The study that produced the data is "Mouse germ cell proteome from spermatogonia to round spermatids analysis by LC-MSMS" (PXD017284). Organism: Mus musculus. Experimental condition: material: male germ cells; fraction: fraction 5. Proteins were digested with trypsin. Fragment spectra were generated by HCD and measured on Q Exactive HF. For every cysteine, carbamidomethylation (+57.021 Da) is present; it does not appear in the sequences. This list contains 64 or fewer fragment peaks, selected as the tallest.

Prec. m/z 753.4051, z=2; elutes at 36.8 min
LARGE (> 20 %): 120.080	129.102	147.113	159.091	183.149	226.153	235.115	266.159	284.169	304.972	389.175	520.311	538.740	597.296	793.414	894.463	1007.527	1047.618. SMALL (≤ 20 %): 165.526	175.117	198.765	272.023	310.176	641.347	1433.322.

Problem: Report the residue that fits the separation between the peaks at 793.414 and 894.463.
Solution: It works out to 101.049, which fits threonine (T) (residue mass 101.048).

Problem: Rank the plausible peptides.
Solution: KPSWLTPVPESHK
Probability: 0.99

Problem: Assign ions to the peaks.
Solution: 129.10 y1-H2O | 147.11 y1 | 159.09 imm W | 226.15 b2 | 266.16 y2-H2O | 284.17 y2 | 597.30 y5 | 793.41 y7 | 894.46 y8

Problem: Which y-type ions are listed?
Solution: y1, y2, y5, y7 and y8.

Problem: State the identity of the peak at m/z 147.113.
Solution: For m/z 147.113, the assignment is y1: the last residue (K), charge 1+.

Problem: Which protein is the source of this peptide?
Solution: Proteasome activator complex subunit 4 (Psme4, Q5SSW2), residues 375 to 387.

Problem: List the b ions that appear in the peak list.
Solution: b2.